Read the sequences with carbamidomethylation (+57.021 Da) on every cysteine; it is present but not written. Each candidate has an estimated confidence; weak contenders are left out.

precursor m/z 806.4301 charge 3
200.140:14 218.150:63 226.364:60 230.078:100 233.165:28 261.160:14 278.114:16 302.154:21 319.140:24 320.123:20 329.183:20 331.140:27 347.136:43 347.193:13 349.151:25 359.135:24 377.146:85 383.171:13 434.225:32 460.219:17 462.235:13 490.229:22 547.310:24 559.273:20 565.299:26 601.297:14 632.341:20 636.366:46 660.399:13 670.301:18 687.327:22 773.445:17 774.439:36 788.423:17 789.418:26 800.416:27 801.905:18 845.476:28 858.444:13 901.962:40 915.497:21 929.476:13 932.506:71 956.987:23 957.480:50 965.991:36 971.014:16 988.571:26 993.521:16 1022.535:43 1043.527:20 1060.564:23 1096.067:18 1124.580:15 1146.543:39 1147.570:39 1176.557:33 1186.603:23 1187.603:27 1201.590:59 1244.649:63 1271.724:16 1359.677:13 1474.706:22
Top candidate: (fo)-NGFIQSLKDDPSVSKEILAEAK
How sure: unlikely
Other possibilities: -
Explained peaks: 200.140 [y2-H2O], 218.150 [y2], 319.140 [a3], 329.183 [y3-H2O], 347.136 [b3], 347.193 [y3], 460.219 [b4], 636.366 [y12++], 773.445 [y7], 800.416 [prec-H2O+++], 915.497 [y17++], 971.014 [y18-NH3++], 988.571 [y9], 1146.543 [b10], 1271.724 [y12]

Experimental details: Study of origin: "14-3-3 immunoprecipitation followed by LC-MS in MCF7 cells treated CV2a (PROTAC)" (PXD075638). In terms of species, the sample is from Homo sapiens. Recorded for this sample: strain: MCF7; material: cells; extract: pan-14-3-3 immunoprecipitation. The digesting enzyme was trypsin. Acquired on Orbitrap Exploris 480 with HCD.